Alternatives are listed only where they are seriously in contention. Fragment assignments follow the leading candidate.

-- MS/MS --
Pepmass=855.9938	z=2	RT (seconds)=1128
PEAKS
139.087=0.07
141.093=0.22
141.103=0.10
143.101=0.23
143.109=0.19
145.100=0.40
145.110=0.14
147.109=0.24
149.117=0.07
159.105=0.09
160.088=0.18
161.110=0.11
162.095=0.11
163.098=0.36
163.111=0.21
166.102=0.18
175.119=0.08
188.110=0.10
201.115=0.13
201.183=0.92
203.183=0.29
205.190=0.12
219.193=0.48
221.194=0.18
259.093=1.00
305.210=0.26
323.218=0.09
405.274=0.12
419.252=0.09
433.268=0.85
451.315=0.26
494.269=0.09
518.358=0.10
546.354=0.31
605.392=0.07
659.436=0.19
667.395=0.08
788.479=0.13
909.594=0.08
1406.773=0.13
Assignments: 433.268: b1+; 546.354: b2+; 451.315: y1+; 305.210: cleaved tag; 659.436: b3+; 788.479: b4+; 405.274: a1+; 518.358: a2+; 667.395: y3+
Potential peptides:
- [iTRAQ8plex]-QIIEQQSEK[iTRAQ8plex] (very strong)
PTMs: an iTRAQ 8-plex tag on the N-terminus and an iTRAQ 8-plex tag on K9 | Calculated monoisotopic mass: 1709.9773 Da | Precursor error: -2.5 ppm | Share of listed intensity explained: 25% | Backbone bonds with an ion: 6 of 8 | Protein: NAD(P)H-quinone oxidoreductase subunit K (ndhK, B0JSV5) | Taxon: Microcystis aeruginosa | Observed mass: 1709.973 Da | Order not fixed by the main ion series: S7-E8

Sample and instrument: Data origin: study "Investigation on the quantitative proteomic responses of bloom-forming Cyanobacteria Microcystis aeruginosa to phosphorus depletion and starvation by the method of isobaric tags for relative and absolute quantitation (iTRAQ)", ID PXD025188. Sample from Microcystis aeruginosa. Conditions of this sample: strain: FACHB-905; material: cells; medium: BG-11 with varied phosphorus; time: 7 days; mixed conditions: phosphorus 5.4 mg/L (2 replicates), 0.054 mg/L (3 replicates), 0 mg/L (3 replicates); fraction: SCX fraction 6. The sample was digested using trypsin. Measured on Q Exactive HF (HCD).